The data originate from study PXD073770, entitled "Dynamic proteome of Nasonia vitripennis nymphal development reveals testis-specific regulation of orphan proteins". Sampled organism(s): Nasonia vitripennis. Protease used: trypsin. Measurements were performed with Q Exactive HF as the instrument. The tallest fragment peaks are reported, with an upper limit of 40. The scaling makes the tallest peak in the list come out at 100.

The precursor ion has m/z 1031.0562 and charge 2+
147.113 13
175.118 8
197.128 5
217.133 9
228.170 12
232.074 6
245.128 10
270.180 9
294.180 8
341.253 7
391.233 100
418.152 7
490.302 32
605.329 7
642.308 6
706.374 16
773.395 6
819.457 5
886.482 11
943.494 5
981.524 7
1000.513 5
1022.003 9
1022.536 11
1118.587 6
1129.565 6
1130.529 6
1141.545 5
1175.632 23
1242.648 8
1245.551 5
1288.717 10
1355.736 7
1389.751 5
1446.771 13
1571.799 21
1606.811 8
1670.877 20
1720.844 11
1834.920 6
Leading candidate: VKLNC[Carbamidomethyl]GTLGGELITDVPFK (near certain)
Monoisotopic mass: 2060.0976 Da
Explained intensity: 86%
Bonds covered: 18 of 18
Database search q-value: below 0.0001
Protein match: Phosrestin-1 (A0A7M7GE38)
Location: 334-352
Taxon: Nasonia vitripennis
Stretches of unproven order: none
Peak annotations: y1 +K at 147.11 | y2 +F at 294.18 | y3 +P at 391.23 | y4 +V at 490.30 | y5 +D at 605.33 | y6 +T at 706.37 | y7 +I at 819.46 | y10 +GEL at 1118.59 | y11 +G at 1175.63 | y12 +L at 1288.72 | y13 +T at 1389.75 | y14 +G at 1446.77 | y15 +C[Carbamidomethyl] at 1606.81 | y16 +N at 1720.84 | y18++ +KL at 981.52 | b2 +VK at 228.17 | b3 +L at 341.25 | b7 at 773.40 | b8 +L at 886.48 | b9 +G at 943.49 | b10 +G at 1000.51 | b11 +E at 1129.57 | b12 +L at 1242.65 | b13 +I at 1355.74 | b15 +TD at 1571.80 | b16 +V at 1670.88 | p-NH3++ at 1022.54 | internal-VP at 197.13 | internal-PF-CO at 217.13 | internal-PF at 245.13